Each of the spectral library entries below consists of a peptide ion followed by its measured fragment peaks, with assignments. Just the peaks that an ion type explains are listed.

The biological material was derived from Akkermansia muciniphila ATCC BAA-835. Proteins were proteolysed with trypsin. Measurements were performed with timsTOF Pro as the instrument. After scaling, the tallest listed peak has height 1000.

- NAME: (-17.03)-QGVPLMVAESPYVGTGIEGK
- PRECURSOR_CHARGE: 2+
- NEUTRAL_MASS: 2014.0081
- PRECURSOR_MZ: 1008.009
# peak_mz I assignment
315.172 57 y3-H2O
333.172 36 y3
337.184 40 a4
342.184 112 int PLM
365.183 148 b4
431.197 25 int MVAE
441.252 108 int VPLM
450.268 220 a5
478.267 1000 b5
503.281 81 y5
512.285 24 int PLMVA
581.308 49 a6
604.331 94 y6
609.305 855 b6
641.332 204 int PLMVAE
661.347 506 y7
680.376 54 a7
708.371 918 b7
760.418 77 y8
779.409 314 b8
865.943 26 y17-NH3++
908.446 43 b9
952.480 25 y19++
977.476 29 b10-H2O
995.484 196 b10
1020.527 254 y10
1107.572 155 y11
1307.654 202 y13
1406.703 29 y14
1747.883 661 y17
Estimated confidence: very high

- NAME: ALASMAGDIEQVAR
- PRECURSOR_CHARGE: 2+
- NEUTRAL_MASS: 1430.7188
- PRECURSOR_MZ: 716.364
# peak_mz I assignment
246.158 44 y2
254.150 20 int LAS-H2O
256.165 102 b3
272.105 68 int ASM-H2O
272.162 27 int LAS
290.117 50 int ASM
325.188 202 b4-H2O
343.196 218 b4
345.226 63 y3
361.152 134 int ASMA
446.242 61 a5
456.228 216 b5-H2O
473.280 132 y4
474.237 164 b5
517.280 85 a6
527.264 111 b6-H2O
536.266 34 y10-H2O++
545.274 272 b6
584.285 42 b7-H2O
588.787 66 y11++
602.323 438 y5
615.299 90 y12-H2O++
624.306 134 y12++
672.341 27 y13-NH3++
680.851 27 y13++
830.425 160 y7
869.439 25 y8-H2O
887.453 1000 y8
958.493 825 y9
1089.534 233 y10
1176.565 213 y11
1247.607 113 y12
1431.724 413 parent
Estimated confidence: very high

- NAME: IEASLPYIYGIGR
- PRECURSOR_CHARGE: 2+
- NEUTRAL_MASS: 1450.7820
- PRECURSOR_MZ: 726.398
# peak_mz I assignment
215.141 30 a2
232.142 17 y2
243.134 77 b2
254.150 14 int ASL-H2O
261.122 10 int PY
270.108 16 int EAS-H2O
272.160 10 int ASL
288.119 16 int EAS
314.171 75 b3
345.222 10 y3
369.214 11 int ASLP
373.205 45 a4
383.191 204 b4-H2O
401.202 177 b4
402.245 39 y4
486.289 114 a5
496.274 162 b5-H2O
514.285 143 b5
565.307 115 y5
605.332 16 y11++
678.389 71 y6
707.379 16 int PYIYGI
756.388 17 b7-H2O
774.401 21 b7
841.454 64 y7
887.482 10 b8
921.481 11 y8-NH3
938.507 1000 y8
1051.588 124 y9
1138.625 63 y10
1209.663 78 y11
1338.705 35 y12
1451.785 138 parent
Estimated confidence: very high

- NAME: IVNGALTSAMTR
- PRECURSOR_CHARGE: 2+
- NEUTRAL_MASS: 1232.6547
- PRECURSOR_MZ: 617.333
# peak_mz I assignment
213.159 66 b2
243.111 90 int NGA
271.141 29 int VNG
325.148 31 y6-NH3++
327.201 120 b3
342.179 72 int VNGA
356.192 130 int NGAL
384.225 98 b4
390.184 18 y3-NH3
407.207 74 y3
427.265 87 a5
437.249 39 b5-H2O
438.230 81 b5-NH3
455.260 202 b5
478.244 119 y4
502.253 54 y10-H2O++
502.747 48 y10-NH3++
540.347 63 a6
551.316 33 b6-NH3
565.274 437 y5
568.344 64 b6
608.323 189 parent-H2O++
652.361 18 b7-NH3
666.321 909 y6
669.391 30 b7
762.385 29 y7-NH3
779.404 844 y7
850.443 240 y8
889.457 31 y9-H2O
907.463 438 y9
1004.480 96 y10-NH3
1021.507 1000 y10
1041.535 28 b11-H2O
1102.562 184 y11-H2O
1120.575 181 y11
1233.655 325 parent
Estimated confidence: very high

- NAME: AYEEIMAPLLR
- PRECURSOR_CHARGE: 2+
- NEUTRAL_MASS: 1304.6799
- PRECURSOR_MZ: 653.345
# peak_mz I assignment
207.110 40 a2
235.108 73 b2
259.093 192 int EE
293.112 76 int YE
324.227 55 int PLL
364.150 123 b3
401.285 47 y3
407.252 31 y7++
463.266 32 y8-NH3++
493.190 447 b4
498.336 601 y4
527.294 82 y9-H2O++
536.295 35 y9++
569.374 750 y5
578.277 119 a5
588.260 74 b5-H2O
606.278 159 b5
700.415 1000 y6
737.317 43 b6
813.498 580 y7
942.537 378 y8
1053.573 34 y9-H2O
1071.584 264 y9
Estimated confidence: very high

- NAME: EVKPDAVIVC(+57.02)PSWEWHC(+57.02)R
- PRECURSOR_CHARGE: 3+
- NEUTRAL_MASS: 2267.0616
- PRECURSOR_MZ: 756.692
# peak_mz I assignment
335.148 115 y2
339.199 111 b3-H2O
472.206 286 y3
551.274 142 b5-H2O
579.254 254 y8++
579.750 298 y8++ isotope
622.318 126 b6-H2O
637.955 116 y15+++
658.283 161 y4
659.265 436 y9++
699.804 188 y10-H2O++
713.682 161 y17+++
739.400 136 b7
787.324 266 y5
814.886 107 y12++
834.467 157 b8-H2O
850.389 129 y13++
951.553 334 b9
1157.495 153 y8
1911.853 1000 y15
Estimated confidence: very high